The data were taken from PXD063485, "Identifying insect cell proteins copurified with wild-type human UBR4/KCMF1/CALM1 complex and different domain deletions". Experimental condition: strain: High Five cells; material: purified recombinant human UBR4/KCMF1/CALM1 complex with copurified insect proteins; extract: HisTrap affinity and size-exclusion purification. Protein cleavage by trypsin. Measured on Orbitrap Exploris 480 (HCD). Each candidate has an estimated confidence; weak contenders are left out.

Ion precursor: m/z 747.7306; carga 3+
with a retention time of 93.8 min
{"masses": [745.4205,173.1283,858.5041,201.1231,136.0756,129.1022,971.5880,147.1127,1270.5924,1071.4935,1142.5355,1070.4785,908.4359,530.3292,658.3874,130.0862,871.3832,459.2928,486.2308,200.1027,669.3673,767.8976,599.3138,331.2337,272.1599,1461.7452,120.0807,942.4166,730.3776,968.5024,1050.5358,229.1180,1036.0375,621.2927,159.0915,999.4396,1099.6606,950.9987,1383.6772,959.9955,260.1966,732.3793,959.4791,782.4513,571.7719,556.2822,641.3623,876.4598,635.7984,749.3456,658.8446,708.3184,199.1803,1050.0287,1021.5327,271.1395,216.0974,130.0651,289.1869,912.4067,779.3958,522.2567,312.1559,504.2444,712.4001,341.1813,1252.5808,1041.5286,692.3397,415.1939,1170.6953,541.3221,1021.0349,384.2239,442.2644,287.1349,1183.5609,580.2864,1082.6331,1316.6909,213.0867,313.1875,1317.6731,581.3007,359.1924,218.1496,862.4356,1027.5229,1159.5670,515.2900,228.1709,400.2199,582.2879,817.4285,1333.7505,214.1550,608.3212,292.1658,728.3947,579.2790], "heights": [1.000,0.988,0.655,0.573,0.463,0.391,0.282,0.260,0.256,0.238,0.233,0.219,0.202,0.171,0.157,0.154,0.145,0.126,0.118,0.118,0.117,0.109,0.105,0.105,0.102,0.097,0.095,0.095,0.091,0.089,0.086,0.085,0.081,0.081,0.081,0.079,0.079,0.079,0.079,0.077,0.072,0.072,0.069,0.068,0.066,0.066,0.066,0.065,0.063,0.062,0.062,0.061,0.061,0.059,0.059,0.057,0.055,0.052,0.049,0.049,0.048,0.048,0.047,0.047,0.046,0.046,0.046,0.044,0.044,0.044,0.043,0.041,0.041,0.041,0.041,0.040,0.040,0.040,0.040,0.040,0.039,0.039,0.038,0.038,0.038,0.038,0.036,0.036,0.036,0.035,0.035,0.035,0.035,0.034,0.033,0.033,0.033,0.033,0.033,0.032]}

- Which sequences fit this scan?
    SIASYKEEYAQLISQAQAIK, 99%

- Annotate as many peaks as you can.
  y7	745.4205
a2	173.1283
y8	858.5041
b2	201.1231
Y immonium	136.0756
y1-18	129.1022
y9	971.5880
y1	147.1127
b11	1270.5924
b9	1071.4935
b10	1142.5355
b8	908.4359
y5	530.3292
y6	658.3874
y1-17	130.0862
y4	459.2928
int AQ	200.1027
y3	331.2337
b3	272.1599
b12	1383.6772
y2	260.1966
b10^2+	571.7719
y6-17	641.3623
b11^2+	635.7984
y18^2+ M+1	1021.5327
int AQA	271.1395
int SQ	216.0974
b7	779.3958
b5	522.2567
b5-18	504.2444
b4-18	341.1813
b11-18	1252.5808
b12^2+	692.3397
int SQAQ	415.1939
y10-18^2+	541.3221
y18^2+	1021.0349
int AQAI	384.2239
y4-17	442.2644
int SQA	287.1349
int AQL	313.1875
b4	359.1924
int ISQA	400.2199
y12	1333.7505
int YK	292.1658
y7-17	728.3947